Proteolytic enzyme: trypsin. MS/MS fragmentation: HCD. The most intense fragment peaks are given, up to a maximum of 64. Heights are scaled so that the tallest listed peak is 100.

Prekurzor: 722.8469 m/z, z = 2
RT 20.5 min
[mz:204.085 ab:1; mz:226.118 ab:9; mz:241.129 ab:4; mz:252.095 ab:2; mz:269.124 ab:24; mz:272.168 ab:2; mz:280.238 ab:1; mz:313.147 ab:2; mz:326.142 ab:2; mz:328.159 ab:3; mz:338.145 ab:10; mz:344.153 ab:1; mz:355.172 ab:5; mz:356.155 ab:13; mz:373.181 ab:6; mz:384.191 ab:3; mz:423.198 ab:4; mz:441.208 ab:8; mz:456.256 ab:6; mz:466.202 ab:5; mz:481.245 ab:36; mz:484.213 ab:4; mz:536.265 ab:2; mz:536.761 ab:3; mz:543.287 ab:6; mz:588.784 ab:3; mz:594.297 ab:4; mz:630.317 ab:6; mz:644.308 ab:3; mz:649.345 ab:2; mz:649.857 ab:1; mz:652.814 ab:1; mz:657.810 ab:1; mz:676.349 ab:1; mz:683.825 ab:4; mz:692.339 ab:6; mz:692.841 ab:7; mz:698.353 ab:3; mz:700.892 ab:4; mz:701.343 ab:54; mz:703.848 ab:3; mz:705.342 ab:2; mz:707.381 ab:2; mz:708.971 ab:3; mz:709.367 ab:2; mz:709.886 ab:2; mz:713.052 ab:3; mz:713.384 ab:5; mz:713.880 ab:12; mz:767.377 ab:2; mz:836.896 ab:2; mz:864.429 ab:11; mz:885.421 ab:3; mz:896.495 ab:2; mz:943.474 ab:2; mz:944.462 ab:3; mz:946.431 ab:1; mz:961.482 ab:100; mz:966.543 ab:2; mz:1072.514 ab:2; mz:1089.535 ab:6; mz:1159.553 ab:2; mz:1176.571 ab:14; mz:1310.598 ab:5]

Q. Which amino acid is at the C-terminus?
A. Arginine (R).

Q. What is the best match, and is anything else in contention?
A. [Carbamyl]-PQSQPPHSSPSPR, 99%

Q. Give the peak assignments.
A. 961.482 [y9]; 481.245 [y9(2+)]; 269.124 [b2]; 1176.571 [y11]; 356.155 [b3]; 864.429 [y8]; 338.145 [b3-18]; 226.118 [int(QP)]; 441.208 [int(QSQP)]; 630.317 [y6]; 1089.535 [y10]; 456.256 [y4]; 543.287 [y5]; 466.202 [b4-18]; 241.129 [a2]; 484.213 [b4]; 644.308 [y12-17(2+)]; 536.761 [y10-17(2+)]; 384.191 [y7(2+)]; 588.784 [y11(2+)]; 944.462 [y9-17]; 328.159 [a3]; 767.377 [y7]; 536.265 [y10-18(2+)]; 313.147 [int(SQP)]; 943.474 [y9-18]; 272.168 [y2]; 1159.553 [y11-17]; 1072.514 [y10-17]; 326.142 [int(QSQ-18)]; 252.095 [b2-17]; 652.814 [y12(2+)]; 344.153 [int(QSQ)]

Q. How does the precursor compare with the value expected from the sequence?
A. From the calculated m/z, 722.8500, an error of -4.3 ppm follows.

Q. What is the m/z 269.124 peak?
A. The signal at m/z 269.124 corresponds to b2, namely the first 2 residues (PQ), charge 1+.

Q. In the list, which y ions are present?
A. y2, y4, y5, y6, y7, y8, y9, y10, y11 and y12.